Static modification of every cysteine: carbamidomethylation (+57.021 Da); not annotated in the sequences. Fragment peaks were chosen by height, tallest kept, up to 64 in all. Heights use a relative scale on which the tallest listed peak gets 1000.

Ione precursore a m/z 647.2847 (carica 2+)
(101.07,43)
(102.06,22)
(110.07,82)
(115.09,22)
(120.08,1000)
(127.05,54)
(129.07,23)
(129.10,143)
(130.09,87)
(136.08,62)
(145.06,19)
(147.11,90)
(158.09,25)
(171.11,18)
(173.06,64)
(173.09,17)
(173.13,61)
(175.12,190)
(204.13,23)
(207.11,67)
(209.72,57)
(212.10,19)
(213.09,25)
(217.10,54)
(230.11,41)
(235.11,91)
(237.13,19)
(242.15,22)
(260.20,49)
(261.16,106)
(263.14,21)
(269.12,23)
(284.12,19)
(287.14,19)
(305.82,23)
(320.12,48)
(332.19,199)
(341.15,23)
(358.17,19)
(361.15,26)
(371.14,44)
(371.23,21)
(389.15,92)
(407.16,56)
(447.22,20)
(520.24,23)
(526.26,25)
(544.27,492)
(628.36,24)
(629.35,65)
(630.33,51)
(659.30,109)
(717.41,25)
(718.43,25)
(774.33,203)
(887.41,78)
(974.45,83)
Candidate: GDFSIDDPDAGGK (confidence 0.99)
Modified residues: none; Chemical formula: C54H80N14O23; Precursor error: +2.1 ppm; Bonds covered: 11 of 12; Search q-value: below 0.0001; Protein: Serine/threonine-protein kinase WNG1 (ROP35, A0A7J6K7Y0); Taxon: Toxoplasma gondii
Assigned peaks:
101.07	AG-CO internal
120.08	imm(F)
129.07	AG internal
129.10	y1-H2O
130.09	y1-NH3
145.06	a2
147.11	y1
173.06	b2
204.13	y2
207.11	FS-CO internal
213.09	DP internal
217.10	FS-H2O internal
235.11	FS internal
261.16	y3
284.12	PDA internal
320.12	b3
332.19	y4
341.15	PDAG internal
389.15	b4-H2O
407.16	b4
447.22	y5
520.24	b5
526.26	y6-H2O
544.27	y6
659.30	y7
774.33	y8
887.41	y9
974.45	y10

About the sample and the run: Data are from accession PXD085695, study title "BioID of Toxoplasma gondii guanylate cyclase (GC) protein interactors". Source species: Toxoplasma gondii RH. Recorded for this sample: strain: RH; material: tachyzoites (purified from human foreskin fibroblasts); treatment: biotin 160 µM; time: 18 h; medium: D10 medium on human foreskin fibroblasts; extract: streptavidin pull-down of biotinylated proteins, on-bead trypsin digest. Cleaved with trypsin. Mass spectrometer: Q Exactive.